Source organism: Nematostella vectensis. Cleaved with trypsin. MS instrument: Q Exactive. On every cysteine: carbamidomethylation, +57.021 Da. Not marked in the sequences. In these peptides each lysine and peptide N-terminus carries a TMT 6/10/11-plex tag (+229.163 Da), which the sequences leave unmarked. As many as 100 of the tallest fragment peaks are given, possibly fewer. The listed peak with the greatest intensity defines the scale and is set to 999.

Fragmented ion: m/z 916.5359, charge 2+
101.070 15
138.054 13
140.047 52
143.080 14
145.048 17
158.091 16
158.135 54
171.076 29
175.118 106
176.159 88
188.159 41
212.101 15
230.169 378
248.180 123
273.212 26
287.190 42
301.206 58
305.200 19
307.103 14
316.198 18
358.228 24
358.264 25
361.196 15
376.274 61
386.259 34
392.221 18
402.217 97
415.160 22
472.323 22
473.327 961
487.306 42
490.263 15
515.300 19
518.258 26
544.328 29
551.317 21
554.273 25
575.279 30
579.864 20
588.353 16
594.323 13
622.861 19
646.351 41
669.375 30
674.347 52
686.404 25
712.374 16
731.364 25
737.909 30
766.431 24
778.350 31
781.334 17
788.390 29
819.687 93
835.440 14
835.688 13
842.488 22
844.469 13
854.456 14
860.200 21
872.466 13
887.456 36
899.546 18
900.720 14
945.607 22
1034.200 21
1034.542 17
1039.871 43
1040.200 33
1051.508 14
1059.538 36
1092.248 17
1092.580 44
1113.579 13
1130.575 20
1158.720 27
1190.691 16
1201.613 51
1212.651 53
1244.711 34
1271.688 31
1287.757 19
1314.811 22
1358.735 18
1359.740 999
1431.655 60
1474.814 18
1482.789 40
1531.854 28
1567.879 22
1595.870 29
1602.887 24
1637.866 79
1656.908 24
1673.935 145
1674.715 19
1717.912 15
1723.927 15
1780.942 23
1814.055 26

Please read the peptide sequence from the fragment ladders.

Precursor m/z 916.5359 at 2+ works out to 1831.057 Da neutral mass.

The y series is read from the C-terminus and starts from water plus a proton (19.018):
y1 376.274: +357.256 = K(+229.16)
y2 473.327: +97.053 = P
y3 588.353: +115.026 = D
y4 945.607: +357.254 = K(+229.16)
y 1158.720: +213.113 = maybe G + R, or N + V; order not shown
y 1314.811: +156.091 = maybe R, or G + V; order not shown
y 1531.854: +217.043 = maybe C(+57.02) + G; order not shown
From: last y ion; to: whole peptide (MH+); difference: 300.21 = A with the terminal +229.16

b ladder (N-terminus first), start = proton (1.007):
b1 301.206: +300.199 = A with the terminal +229.16
b2 358.228: +57.022 = G
b3 518.258: +160.030 = C(+57.02)
b4 575.279: +57.021 = G
b5 674.347: +99.068 = V
b6 731.364: +57.017 = G
b7 788.390: +57.026 = G
b8 887.456: +99.066 = V
b9 1244.711: +357.255 = K(+229.16)
b10 1359.740: +115.029 = D
Step from the final b ion to the whole peptide (MH+ - H2O): 454.31 = maybe K(+229.16) + P; order not shown

The match is AGCGVGGVKDPK (calculated mass 1831.059 Da).

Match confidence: 0.99
Labelled peaks: whole tag 230.169, a1 273.212, b1 301.206, b2 358.228, y1-H2O 358.264, y1 376.274, y2 473.327, a3 490.263, b3 518.258, b4 575.279, y7(2+) 579.864, y3 588.353, b9(2+) 622.861, a5 646.351, b5 674.347, b6 731.364, y11(2+) 766.431, b7 788.390, b8 887.456, y4 945.607, y7 1158.720, b9 1244.711, y9 1314.811, b10 1359.740, y11 1531.854